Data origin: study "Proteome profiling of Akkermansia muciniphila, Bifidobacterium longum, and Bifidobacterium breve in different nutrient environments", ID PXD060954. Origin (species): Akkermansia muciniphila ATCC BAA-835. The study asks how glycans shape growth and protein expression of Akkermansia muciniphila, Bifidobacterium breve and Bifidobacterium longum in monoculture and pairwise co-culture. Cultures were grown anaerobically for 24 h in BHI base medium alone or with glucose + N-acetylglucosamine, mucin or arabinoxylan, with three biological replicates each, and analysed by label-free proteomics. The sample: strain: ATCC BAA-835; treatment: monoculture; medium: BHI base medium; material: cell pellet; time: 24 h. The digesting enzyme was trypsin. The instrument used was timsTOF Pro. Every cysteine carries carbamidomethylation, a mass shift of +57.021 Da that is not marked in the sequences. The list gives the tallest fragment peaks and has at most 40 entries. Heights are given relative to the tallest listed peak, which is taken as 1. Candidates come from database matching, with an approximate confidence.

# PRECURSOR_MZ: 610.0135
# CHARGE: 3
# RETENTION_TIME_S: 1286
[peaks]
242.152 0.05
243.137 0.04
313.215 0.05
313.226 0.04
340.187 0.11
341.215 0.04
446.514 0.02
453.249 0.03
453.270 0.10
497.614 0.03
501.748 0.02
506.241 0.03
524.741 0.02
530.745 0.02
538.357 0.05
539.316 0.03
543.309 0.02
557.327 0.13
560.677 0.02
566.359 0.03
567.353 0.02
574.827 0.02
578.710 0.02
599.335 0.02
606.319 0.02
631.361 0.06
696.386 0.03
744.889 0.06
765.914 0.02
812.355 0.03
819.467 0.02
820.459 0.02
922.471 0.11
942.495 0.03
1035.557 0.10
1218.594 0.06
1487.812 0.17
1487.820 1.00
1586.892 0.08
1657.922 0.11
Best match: GLAVPEILLGGNHPAIEK - 0.90
Mods: none
Calculated mass: 1827.0254 Da
Precursor error: -3.7 ppm
Explained intensity: 68%
Bonds covered: 8 of 17
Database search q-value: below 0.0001
From protein: tRNA (guanine-N(1)-)-methyltransferase (trmD, B2UMD8)
Protein positions: 191-208
Observed mass: 1827.019 Da
Identified fragments:
242.152 b(3)
340.187 int. PEI
341.215 b(4)
453.270 int. PEIL
539.316 y(5)-H2O
557.327 y(5)
574.827 y(11)^2
631.361 y(12)^2
820.459 y(16)-H2O^2
922.471 y(9)
1035.557 y(10)
1487.820 y(14)
1586.892 y(15)
1657.922 y(16)